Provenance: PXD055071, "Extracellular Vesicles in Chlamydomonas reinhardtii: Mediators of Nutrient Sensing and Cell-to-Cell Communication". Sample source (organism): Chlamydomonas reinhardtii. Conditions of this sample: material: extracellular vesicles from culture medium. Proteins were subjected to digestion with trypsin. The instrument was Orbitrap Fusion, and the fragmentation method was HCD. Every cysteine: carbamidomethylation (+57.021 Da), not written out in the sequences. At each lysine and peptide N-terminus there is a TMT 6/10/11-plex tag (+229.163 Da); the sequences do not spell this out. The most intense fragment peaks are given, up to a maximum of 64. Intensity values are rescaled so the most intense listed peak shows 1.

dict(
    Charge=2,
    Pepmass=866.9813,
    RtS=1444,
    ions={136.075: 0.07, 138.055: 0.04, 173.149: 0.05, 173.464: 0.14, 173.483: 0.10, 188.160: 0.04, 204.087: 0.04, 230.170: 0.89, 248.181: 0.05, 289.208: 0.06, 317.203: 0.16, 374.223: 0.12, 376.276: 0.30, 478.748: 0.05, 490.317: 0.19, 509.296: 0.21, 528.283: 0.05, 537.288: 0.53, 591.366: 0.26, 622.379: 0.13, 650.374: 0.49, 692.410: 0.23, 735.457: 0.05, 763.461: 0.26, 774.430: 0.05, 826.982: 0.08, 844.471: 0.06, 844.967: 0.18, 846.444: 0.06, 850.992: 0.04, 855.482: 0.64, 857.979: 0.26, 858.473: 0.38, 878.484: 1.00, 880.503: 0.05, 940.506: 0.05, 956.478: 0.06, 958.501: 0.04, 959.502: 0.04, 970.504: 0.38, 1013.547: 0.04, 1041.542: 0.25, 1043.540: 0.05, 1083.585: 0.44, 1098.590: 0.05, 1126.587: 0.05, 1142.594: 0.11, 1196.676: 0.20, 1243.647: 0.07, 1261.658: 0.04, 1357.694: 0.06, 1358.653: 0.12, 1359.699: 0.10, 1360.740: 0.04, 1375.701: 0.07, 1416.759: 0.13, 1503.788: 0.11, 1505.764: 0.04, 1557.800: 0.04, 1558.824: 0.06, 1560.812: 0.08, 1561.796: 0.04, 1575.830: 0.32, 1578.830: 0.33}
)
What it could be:
1) SGYILDYTTNK | 0.99
Mass error: +1.8 ppm; Matched intensity: 74%; Bond coverage: 10 of 10; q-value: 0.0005; Protein match: Galactose oxidase-like Early set domain-containing protein (CHLRE_17g732350v5, A0A2K3CR29); Position in protein: 761-771; Protein's organism: Chlamydomonas reinhardtii
Peak labels: {"376.28": "y1", "490.32": "y2", "591.37": "y3", "692.41": "y4", "855.48": "y5", "970.50": "y6", "1083.59": "y7", "1196.68": "y8", "1416.76": "y10", "317.20": "b1", "374.22": "b2", "537.29": "b3", "650.37": "b4", "763.46": "b5", "878.48": "b6", "1041.54": "b7", "1142.59": "b8", "1243.65": "b9", "1357.69": "b10", "289.21": "a1", "509.30": "a3", "622.38": "a4", "735.46": "a5", "1013.55": "a7", "857.98": "parent-H2O^2", "858.47": "parent-NH3^2", "136.08": "imm Y", "230.17": "whole tag"}